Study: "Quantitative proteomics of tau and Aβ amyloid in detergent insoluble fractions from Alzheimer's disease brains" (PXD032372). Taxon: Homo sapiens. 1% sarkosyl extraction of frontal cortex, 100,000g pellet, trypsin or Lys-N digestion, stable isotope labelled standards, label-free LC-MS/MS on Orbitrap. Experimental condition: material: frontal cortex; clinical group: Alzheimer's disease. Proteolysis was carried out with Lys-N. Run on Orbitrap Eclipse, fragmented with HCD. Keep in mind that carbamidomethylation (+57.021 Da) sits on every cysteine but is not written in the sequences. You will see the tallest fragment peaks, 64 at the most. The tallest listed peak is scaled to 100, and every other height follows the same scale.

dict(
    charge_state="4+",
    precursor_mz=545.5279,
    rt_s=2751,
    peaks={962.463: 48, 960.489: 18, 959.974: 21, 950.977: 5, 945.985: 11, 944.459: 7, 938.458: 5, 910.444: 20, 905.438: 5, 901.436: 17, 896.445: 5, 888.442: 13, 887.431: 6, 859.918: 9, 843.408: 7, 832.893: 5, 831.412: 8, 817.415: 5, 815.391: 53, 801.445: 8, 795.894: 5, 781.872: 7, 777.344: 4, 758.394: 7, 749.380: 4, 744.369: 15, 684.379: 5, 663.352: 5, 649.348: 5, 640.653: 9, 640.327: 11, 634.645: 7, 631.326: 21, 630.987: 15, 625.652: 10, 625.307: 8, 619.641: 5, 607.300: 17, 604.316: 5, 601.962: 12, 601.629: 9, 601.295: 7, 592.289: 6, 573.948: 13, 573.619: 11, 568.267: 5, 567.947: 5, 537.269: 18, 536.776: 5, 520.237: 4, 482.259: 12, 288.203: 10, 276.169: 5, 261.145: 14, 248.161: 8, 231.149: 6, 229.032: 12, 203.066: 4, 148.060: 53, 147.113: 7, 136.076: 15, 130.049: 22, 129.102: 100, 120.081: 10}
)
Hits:
1. KEFDQEKKAN[Deamidated]DRLDTVLE [0.90]
Calculated mass: 2178.0804 Da
Explained intensity: 32%
Bonds covered: 9 of 17
Stretches of unproven order: K1-F3, Q5-E6, K8-N10, D11-D14
Fragment matches:
120.08  imm(F)
130.05  y(1)-H2O
148.06  y(1)
261.15  y(2)
520.24  b(4)
573.62  b(14)+++
592.29  y(15)+++
601.30  b(10)-H2O++
607.30  b(15)+++
640.33  b(16)+++
777.34  b(6)
859.92  b(14)++
887.43  b(7)-H2O
901.44  b(15)-H2O++
905.44  b(7)
910.44  b(15)++
950.98  b(16)-H2O++
959.97  b(16)++
960.49  y(8)